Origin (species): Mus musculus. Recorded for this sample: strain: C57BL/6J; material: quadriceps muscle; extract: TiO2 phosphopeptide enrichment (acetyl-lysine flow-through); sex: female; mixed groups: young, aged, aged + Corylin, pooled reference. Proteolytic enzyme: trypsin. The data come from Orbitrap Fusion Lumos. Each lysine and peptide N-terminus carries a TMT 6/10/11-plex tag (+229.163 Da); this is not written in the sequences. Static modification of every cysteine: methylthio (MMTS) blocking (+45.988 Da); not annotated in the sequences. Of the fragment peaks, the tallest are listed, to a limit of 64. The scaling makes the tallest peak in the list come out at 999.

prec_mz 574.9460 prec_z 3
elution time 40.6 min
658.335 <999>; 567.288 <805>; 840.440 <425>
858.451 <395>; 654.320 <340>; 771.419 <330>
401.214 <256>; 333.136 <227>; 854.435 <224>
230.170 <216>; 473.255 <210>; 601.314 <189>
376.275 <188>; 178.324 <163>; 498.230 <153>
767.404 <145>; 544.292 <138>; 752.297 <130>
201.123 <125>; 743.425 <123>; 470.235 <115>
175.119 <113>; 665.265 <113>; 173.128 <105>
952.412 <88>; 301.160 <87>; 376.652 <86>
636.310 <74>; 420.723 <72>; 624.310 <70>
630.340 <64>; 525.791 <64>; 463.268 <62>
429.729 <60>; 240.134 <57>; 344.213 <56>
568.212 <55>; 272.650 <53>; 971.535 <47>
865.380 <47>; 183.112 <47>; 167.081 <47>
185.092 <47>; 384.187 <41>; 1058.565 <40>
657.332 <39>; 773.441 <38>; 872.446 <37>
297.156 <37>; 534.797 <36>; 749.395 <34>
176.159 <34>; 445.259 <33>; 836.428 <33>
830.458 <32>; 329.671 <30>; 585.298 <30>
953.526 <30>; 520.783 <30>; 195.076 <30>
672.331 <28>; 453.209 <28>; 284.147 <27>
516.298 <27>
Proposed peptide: NEAGGLSLSPS(ph)PER
Probability: 0.99
Other candidates: -
Mods: phosphorylation on S11; Elemental formula: C66[13C]4H117N19[15N]O28P; Precursor mass error: -1.5 ppm; Share of listed intensity explained: 81%; Backbone bonds with an ion: 12 of 13; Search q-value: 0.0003; Organism: Mus musculus; Residues the ladder does not order: P12-E13
Assignments: 175.119: y1; 401.214: y3; 568.212: y4; 665.265: y5; 333.136: y5++; 752.297: y6; 376.652: y6++; 865.380: y7; 952.412: y8; 344.213: b1; 473.255: b2; 544.292: b3; 601.314: b4; 658.335: b5; 771.419: b6; 858.451: b7; 971.535: b8; 1058.565: b9; 384.187: y3-NH3; 470.235: y4-H3PO4; 567.288: y5-H3PO4; 284.147: y5-H3PO4++; 654.320: y6-H3PO4; 767.404: y7-H3PO4; 854.435: y8-H3PO4; 840.440: b7-H2O; 953.526: b8-H2O; 445.259: a2; 516.298: a3; 630.340: a5; 743.425: a6; 830.458: a7; 167.081: internal-SP-H2O; 173.128: internal-LS-CO; 183.112: internal-LS-H2O; 185.092: internal-SP; 201.123: internal-LS; 230.170: tag ion